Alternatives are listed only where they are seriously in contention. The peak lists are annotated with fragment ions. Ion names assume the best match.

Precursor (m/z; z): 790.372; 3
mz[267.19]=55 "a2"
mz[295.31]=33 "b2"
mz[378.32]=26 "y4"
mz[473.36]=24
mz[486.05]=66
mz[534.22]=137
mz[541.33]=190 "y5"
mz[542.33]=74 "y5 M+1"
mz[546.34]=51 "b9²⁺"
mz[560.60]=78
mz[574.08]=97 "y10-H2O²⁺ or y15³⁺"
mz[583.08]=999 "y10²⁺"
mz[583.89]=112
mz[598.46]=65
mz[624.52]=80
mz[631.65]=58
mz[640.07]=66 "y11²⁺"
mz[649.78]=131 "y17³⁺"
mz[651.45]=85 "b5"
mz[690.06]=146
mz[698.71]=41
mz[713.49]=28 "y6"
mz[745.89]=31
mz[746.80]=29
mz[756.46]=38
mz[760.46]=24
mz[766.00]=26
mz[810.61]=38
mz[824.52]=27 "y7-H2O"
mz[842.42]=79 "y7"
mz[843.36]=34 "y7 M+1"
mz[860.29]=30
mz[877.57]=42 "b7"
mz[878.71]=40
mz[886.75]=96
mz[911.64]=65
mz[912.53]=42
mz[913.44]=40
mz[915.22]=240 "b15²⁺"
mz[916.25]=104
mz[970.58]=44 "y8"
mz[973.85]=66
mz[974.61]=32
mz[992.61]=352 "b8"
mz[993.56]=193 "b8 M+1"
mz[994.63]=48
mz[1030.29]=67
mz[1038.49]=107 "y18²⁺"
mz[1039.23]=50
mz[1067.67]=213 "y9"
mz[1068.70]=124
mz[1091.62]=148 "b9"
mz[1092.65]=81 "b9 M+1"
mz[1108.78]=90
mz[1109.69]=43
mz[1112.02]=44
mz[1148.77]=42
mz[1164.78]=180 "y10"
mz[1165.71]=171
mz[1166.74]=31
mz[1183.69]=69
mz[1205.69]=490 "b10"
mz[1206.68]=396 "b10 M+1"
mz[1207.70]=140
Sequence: FFEARPEDVNPPKED(+57.02)YGSSK - 55%; or FFEARPEDVNPPKE(+57.02)DYGSSK - 15%; or anything else - 30%
The site of the modification is ambiguous.

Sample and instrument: Derived from Homo sapiens. Experimental condition: strain: MDA-MB-231; material: cells; extract: avidin pulldown of biotinylated proteins. The peptides come from proteins digested with trypsin. Run on LTQ Orbitrap Velos. Low-resolution MS/MS; allow 0.5 m/z on fragment masses.